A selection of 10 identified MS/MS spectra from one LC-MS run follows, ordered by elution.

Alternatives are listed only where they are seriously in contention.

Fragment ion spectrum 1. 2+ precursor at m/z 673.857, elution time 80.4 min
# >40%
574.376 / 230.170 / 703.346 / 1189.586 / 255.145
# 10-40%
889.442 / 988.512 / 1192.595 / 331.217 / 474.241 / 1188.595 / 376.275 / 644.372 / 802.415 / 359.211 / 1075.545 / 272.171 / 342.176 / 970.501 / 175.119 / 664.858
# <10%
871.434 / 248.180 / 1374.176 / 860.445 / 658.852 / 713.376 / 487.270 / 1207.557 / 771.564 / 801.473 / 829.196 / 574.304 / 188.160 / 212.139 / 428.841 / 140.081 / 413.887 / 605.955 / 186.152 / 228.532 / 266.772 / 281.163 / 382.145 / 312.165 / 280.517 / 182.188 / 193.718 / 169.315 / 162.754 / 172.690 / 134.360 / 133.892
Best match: [+229.1629]-EQSEVSVSPR 0.99
Marked peaks: 175.119 y1, 272.171 y2, 644.372 y6, 860.445 y8, 359.211 b1, 487.270 b2, 574.304 b3, 703.346 b4, 802.415 b5, 889.442 b6, 988.512 b7, 1075.545 b8, 255.145 y2-NH3, 342.176 y3-NH3, 871.434 b6-H2O, 970.501 b7-H2O, 331.217 a1, 664.858 p-H2O²⁺, 230.170 intact tag

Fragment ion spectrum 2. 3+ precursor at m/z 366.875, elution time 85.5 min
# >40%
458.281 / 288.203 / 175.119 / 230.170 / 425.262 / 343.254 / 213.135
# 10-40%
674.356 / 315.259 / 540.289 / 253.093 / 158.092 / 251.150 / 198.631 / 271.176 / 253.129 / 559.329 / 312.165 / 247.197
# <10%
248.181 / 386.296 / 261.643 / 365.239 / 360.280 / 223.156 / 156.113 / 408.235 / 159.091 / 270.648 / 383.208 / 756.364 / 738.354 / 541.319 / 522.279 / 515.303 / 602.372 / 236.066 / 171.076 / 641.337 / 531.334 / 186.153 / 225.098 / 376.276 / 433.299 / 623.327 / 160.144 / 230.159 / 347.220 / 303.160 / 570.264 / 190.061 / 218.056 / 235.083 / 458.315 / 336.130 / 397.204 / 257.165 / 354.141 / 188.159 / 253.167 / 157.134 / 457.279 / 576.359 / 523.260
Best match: [+229.1629]-LDTDHLR 0.99
Marked peaks: 175.119 y1, 288.203 y2, 425.262 y3, 213.135 y3²⁺, 540.289 y4, 270.648 y4²⁺, 641.337 y5, 756.364 y6, 343.254 b1, 458.281 b2, 559.329 b3, 674.356 b4, 158.092 y1-NH3, 271.176 y2-NH3, 408.235 y3-NH3, 522.279 y4-H2O, 523.260 y4-NH3, 261.643 y4-H2O²⁺, 623.327 y5-H2O, 312.165 y5-H2O²⁺, 738.354 y6-H2O, 541.319 b3-H2O, 397.204 b5-H2O²⁺, 315.259 a1, 531.334 a3, 223.156 int. HL-CO, 225.098 int. DH-CO, 251.150 int. HL, 253.093 int. DH, 336.130 int. TDH-H2O, 354.141 int. TDH, 230.170 intact tag

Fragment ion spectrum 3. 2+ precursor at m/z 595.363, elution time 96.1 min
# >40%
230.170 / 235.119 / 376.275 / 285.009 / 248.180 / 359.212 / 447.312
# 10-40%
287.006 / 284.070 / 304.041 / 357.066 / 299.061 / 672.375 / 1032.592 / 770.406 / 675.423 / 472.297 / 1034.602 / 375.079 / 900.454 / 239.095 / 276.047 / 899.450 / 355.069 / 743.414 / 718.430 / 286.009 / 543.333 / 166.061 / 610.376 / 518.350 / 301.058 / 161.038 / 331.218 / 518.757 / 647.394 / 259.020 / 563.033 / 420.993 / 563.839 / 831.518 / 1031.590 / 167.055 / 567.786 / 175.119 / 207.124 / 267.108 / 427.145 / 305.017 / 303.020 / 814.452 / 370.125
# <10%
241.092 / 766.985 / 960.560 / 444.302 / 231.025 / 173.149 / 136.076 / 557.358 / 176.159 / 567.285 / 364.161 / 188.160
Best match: [+229.1629]-ELAEAAK[+229.1629] 0.99
Marked peaks: 376.275 y1, 447.312 y2, 518.350 y3, 647.394 y4, 718.430 y5, 831.518 y6, 359.212 b1, 472.297 b2, 543.333 b3, 672.375 b4, 743.414 b5, 814.452 b6, 331.218 a1, 444.302 a2, 230.170 intact tag

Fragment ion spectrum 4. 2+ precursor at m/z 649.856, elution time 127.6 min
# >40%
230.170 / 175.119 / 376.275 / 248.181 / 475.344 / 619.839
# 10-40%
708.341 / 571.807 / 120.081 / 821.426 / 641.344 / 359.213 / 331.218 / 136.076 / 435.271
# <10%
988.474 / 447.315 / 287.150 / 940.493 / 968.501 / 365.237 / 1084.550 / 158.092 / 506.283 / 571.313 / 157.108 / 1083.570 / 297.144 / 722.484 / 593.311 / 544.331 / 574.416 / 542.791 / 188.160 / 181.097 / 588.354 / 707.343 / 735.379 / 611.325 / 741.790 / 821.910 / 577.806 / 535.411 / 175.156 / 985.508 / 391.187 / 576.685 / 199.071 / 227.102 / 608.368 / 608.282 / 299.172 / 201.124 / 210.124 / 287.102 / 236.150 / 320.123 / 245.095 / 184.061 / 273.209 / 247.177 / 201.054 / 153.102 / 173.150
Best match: [+229.1629]-EFSDIFRR 0.99
Marked peaks: 175.119 y1, 331.218 y2, 940.493 y7, 359.213 b1, 506.283 b2, 593.311 b3, 708.341 b4, 821.426 b5, 968.501 b6, 157.108 y1-H2O, 158.092 y1-NH3, 641.344 p-NH3²⁺, 120.081 immonium F, 230.170 intact tag

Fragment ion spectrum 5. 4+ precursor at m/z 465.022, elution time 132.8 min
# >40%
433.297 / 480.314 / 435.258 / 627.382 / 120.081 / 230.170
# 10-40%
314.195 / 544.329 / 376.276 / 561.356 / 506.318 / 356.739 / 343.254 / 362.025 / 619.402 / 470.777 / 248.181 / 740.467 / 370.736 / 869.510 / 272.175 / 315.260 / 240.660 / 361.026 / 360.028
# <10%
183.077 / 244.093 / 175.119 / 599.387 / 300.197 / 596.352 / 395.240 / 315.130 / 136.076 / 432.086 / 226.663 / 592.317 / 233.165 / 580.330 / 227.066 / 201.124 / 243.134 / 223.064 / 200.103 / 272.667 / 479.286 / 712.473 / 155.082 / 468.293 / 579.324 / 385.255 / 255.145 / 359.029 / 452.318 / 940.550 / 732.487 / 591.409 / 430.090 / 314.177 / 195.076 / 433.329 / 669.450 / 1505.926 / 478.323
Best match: [+229.1629]-IHFIEAQDLQGK[+229.1629] 0.99
Marked peaks: 376.276 y1, 433.297 y2, 561.356 y3, 395.240 y5²⁺, 343.254 b1, 480.314 b2, 240.660 b2²⁺, 627.382 b3, 314.195 b3²⁺, 740.467 b4, 370.736 b4²⁺, 869.510 b5, 435.258 b5²⁺, 940.550 b6, 470.777 b6²⁺, 592.317 b8²⁺, 544.329 y3-NH3, 272.667 y3-NH3²⁺, 315.260 a1, 452.318 a2, 599.387 a3, 712.473 a4, 200.103 int. AQ, 243.134 int. IE, 244.093 int. QD, 315.130 int. AQD, 120.081 immonium F, 230.170 intact tag

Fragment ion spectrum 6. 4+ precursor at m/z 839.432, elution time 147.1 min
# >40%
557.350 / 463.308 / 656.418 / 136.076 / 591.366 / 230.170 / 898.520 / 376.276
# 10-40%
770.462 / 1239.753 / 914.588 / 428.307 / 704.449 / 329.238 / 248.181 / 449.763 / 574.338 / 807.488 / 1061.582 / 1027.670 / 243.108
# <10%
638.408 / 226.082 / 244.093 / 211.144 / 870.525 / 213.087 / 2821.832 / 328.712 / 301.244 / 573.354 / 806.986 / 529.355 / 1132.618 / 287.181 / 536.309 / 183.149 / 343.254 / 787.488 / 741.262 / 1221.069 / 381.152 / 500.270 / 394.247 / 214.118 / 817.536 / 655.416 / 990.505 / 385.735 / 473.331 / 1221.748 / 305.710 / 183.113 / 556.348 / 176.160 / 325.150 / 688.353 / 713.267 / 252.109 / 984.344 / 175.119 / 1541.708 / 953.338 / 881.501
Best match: [+229.1629]-VVEVNQYANEC[+57.0215]AEENHPDLPLIQSK[+229.1629] 0.99
Marked peaks: 376.276 y1, 463.308 y2, 591.366 y3, 704.449 y4, 817.536 y5, 914.588 y6, 1027.670 y7, 1239.753 y9, 990.505 y15²⁺, 329.238 b1, 428.307 b2, 557.350 b3, 656.418 b4, 770.462 b5, 898.520 b6, 1061.582 b7, 1132.618 b8, 1221.069 b19²⁺, 573.354 y3-H2O, 574.338 y3-NH3, 287.181 y3-H2O²⁺, 1221.748 y9-H2O, 638.408 b4-H2O, 881.501 b6-NH3, 301.244 a1, 529.355 a3, 870.525 a6, 183.149 int. LP-CO, 211.144 int. LP, 213.087 int. PD, 214.118 int. VN, 226.082 int. NE-H2O, 243.108 int. NQ, 244.093 int. NE, 252.109 int. NH, 381.152 int. ENH, 536.309 int. PDLPL, 136.076 immonium Y, 230.170 intact tag

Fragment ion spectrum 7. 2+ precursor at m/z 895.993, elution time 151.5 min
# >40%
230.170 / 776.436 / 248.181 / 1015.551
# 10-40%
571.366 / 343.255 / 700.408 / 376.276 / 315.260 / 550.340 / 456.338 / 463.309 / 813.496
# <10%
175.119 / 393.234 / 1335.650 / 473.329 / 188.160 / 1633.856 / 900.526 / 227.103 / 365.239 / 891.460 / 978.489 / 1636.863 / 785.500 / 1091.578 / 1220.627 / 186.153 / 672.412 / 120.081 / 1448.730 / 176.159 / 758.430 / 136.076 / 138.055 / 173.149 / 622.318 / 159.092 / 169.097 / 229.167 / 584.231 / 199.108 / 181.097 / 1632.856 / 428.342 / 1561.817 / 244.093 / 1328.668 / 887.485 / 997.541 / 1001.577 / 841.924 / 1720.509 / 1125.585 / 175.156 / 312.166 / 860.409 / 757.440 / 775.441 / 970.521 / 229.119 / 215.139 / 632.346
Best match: [+229.1629]-LLDELSDPESSK[+229.1629] 0.99
Marked peaks: 376.276 y1, 463.309 y2, 550.340 y3, 776.436 y5, 891.460 y6, 978.489 y7, 1091.578 y8, 1220.627 y9, 1335.650 y10, 1448.730 y11, 343.255 b1, 456.338 b2, 571.366 b3, 700.408 b4, 813.496 b5, 900.526 b6, 1015.551 b7, 1328.668 b10, 758.430 y5-H2O, 997.541 b7-H2O, 315.260 a1, 428.342 a2, 672.412 a4, 785.500 a5, 887.485 p-NH3²⁺, 199.108 int. PE-CO, 227.103 int. PE, 229.119 int. LD, 230.170 intact tag

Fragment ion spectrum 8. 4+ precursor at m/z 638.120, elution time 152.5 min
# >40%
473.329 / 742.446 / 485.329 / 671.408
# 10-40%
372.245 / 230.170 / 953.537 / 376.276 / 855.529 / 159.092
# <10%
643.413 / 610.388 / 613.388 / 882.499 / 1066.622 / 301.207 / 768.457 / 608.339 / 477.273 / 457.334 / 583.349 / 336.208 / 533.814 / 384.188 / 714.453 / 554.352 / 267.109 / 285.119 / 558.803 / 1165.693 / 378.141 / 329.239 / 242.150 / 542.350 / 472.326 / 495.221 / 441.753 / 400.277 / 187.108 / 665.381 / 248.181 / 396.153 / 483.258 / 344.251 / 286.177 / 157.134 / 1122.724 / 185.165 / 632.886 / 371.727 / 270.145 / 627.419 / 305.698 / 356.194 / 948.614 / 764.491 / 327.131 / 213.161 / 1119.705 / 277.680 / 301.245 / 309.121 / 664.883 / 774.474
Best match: [+229.1629]-AALWALQGGTSVVIANGTHPK[+229.1629] 0.99
Marked peaks: 376.276 y1, 473.329 y2, 610.388 y3, 305.698 y3²⁺, 768.457 y5, 882.499 y6, 441.753 y6²⁺, 953.537 y7, 477.273 y7²⁺, 1066.622 y8, 533.814 y8²⁺, 1165.693 y9, 583.349 y9²⁺, 632.886 y10²⁺, 301.207 b1, 372.245 b2, 485.329 b3, 671.408 b4, 742.446 b5, 855.529 b6, 344.251 a2, 457.334 a3, 643.413 a4, 714.453 a5, 185.165 int. VI-CO, 187.108 int. SV, 213.161 int. VI, 242.150 int. LQ, 286.177 int. SVV, 356.194 int. LQGG, 159.092 immonium W, 230.170 intact tag

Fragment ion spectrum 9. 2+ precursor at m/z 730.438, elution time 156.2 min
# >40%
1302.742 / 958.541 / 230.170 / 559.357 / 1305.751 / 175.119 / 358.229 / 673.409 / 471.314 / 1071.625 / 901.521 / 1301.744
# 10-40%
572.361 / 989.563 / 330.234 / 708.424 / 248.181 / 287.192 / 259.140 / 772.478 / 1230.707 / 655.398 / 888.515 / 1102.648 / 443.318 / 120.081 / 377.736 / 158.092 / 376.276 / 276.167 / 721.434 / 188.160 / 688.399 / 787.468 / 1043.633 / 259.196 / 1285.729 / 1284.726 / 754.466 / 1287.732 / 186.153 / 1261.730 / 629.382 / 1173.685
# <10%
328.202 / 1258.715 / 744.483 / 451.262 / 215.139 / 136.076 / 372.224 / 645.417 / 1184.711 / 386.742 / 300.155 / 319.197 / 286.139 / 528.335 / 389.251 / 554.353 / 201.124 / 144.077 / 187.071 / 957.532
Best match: [+229.1629]-GALTTVEGLITR 0.99
Marked peaks: 175.119 y1, 276.167 y2, 389.251 y3, 559.357 y5, 688.399 y6, 787.468 y7, 888.515 y8, 989.563 y9, 1102.648 y10, 1173.685 y11, 287.192 b1, 358.229 b2, 471.314 b3, 572.361 b4, 673.409 b5, 772.478 b6, 901.521 b7, 958.541 b8, 1071.625 b9, 1184.711 b10, 158.092 y1-NH3, 259.140 y2-NH3, 372.224 y3-NH3, 554.353 b4-H2O, 655.398 b5-H2O, 754.466 b6-H2O, 259.196 a1, 330.234 a2, 443.318 a3, 645.417 a5, 744.483 a6, 1043.633 a9, 721.434 p-H2O²⁺, 187.071 int. EG, 201.124 int. TV, 215.139 int. LT, 286.139 int. VEG, 300.155 int. EGL, 230.170 intact tag

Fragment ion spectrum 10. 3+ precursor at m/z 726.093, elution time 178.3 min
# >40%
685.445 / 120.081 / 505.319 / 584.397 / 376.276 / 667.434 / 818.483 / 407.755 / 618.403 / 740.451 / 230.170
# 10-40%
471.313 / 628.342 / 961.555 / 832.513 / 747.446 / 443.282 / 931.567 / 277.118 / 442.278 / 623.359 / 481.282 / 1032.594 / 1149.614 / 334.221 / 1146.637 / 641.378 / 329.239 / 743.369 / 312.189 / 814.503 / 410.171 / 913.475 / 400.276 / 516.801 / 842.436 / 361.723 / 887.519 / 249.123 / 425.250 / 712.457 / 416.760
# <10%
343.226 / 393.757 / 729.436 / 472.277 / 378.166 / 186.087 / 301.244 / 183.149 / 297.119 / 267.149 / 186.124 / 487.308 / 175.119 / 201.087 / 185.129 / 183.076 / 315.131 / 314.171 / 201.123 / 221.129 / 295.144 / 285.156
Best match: [+229.1629]-VAALTFEANVLAELEK[+229.1629] 0.99
Marked peaks: 376.276 y1, 505.319 y2, 618.403 y3, 747.446 y4, 818.483 y5, 931.567 y6, 329.239 b1, 400.276 b2, 471.313 b3, 584.397 b4, 685.445 b5, 832.513 b6, 961.555 b7, 1032.594 b8, 1146.637 b9, 487.308 y2-H2O, 729.436 y4-H2O, 667.434 b5-H2O, 814.503 b6-H2O, 301.244 a1, 183.076 int. EA-H2O, 185.129 int. AL, 186.087 int. AN, 201.087 int. EA, 221.129 int. TF-CO, 249.123 int. TF, 277.118 int. FE, 285.156 int. ANV, 297.119 int. EAN-H2O, 314.171 int. LAE, 315.131 int. EAN, 378.166 int. TFE, 120.081 immonium F, 230.170 intact tag
Looks chimeric with: [+229.1629]-VNPTVFFDIAVDGEPLGR, charge 3, m/z 725.73; its peaks: 175.119 y1, 442.278 y4, 443.282 b2, 628.342 y6, 641.378 b4, 740.451 b5, 743.369 y7, 842.436 y8, 887.519 b6, 913.475 y9, 1149.614 b8

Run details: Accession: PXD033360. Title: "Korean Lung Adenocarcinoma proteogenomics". The sample originates from Homo sapiens. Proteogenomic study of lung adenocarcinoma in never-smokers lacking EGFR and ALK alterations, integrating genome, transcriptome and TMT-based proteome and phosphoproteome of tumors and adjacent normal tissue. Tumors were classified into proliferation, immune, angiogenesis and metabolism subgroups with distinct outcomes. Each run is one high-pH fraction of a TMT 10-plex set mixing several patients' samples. Conditions of this sample: material: lung tissue; clinical group: never-smoker lung adenocarcinoma without EGFR or ALK alteration; extract: tryptic peptides, high-pH reversed-phase fraction, global proteome; fraction: 6. The enzyme used for digestion was trypsin. Note that the data were acquired on Q Exactive with HCD fragmentation.